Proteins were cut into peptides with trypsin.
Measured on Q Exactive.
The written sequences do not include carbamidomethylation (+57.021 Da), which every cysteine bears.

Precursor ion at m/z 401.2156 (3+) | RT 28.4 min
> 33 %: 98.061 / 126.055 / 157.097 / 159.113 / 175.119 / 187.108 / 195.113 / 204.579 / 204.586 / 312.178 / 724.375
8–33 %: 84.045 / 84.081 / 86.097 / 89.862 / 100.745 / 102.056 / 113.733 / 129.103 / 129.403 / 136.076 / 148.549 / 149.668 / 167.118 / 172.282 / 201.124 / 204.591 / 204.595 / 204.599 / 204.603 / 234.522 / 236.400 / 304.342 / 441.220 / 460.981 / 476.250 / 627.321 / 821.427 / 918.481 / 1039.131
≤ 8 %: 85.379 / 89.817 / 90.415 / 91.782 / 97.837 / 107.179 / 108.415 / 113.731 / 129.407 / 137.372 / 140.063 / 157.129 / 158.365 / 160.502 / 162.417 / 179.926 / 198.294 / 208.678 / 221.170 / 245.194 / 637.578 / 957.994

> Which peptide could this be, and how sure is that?
VSPPPPSVEHR
Conf.: confident

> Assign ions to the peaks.
84.045 Imm-E-H2O
102.056 Imm-E
159.113 a2+
175.119 y1+
187.108 b2+
312.178 y2+
441.220 y3+
476.250 internal PPPPS
627.321 y5+
724.375 y6+
821.427 y7+
918.481 y8+

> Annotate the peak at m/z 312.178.
What appears at m/z 312.178 is y2+, namely the last 2 residues (HR), charge 1+.

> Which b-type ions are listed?
b2.

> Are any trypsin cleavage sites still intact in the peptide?
Count: 0.